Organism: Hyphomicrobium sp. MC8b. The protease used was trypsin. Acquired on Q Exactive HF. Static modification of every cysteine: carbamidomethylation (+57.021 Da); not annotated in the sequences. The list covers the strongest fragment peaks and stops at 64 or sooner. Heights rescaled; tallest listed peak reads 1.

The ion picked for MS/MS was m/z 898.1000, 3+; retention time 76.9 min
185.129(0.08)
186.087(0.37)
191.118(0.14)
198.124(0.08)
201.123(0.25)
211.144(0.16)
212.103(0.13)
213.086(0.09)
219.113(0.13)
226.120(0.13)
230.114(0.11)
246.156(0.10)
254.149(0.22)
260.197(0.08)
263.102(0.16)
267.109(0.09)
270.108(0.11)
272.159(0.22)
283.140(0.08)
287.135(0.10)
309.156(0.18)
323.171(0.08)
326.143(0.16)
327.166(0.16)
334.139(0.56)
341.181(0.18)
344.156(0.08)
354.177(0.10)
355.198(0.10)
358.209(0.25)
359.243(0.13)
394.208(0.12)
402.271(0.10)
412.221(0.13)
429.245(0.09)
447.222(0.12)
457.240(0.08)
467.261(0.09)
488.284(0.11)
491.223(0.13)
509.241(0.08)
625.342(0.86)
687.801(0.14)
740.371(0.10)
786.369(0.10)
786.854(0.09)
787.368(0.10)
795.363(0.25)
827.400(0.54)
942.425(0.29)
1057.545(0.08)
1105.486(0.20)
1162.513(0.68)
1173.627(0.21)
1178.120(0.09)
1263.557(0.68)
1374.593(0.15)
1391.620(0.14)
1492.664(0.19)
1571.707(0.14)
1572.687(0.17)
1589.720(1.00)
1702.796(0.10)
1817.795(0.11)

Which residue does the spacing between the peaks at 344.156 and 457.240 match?
A residue mass of 113.084, that of leucine or isoleucine (L/I), matches the observed gap of 113.084.

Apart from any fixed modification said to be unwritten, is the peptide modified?
No reportable modification.

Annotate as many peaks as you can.
internal-IA 185.129; b2 186.087; internal-AF-CO 191.118; internal-LS 201.123; internal-LP 211.144; internal-QT-H2O 212.103; internal-AF 219.113; internal-QT 230.114; y2 246.156; internal-TGL-H2O 254.149; internal-FD 263.102; internal-HE 267.109; b3-NH3 270.108; internal-TGL 272.159; b3 287.135; internal-PTQ-H2O 309.156; b4-H2O 326.143; internal-PTQ 327.166; internal-AFD 334.139; b4 344.156; y3 359.243; a5 429.245; internal-IAFD 447.222; b5 457.240; y4 488.284; y5 625.342; y12-NH3(2+) 687.801; y6 740.371; y14-NH3(2+) 786.854; y14(2+) 795.363; y7 827.400; y8 942.425; y9 1105.486; y10 1162.513; y11 1263.557; y12-NH3 1374.593; y12 1391.620; y13 1492.664; y14-H2O 1571.707; y14-NH3 1572.687; y14 1589.720; y15 1702.796

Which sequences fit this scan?
GQTGLSIAFDLPTQTGYDSDHELAR
Estimated confidence: confident

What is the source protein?
(R)-ethylmalonyl-CoA mutase (SAMN04488557_0097, A0A1I7MTN2, Hyphomicrobium facile), residues 47 to 71; it is shared, with other genes numbering 1.

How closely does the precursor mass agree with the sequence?
The mass error is +0.2 ppm, as the calculated m/z is 898.0998.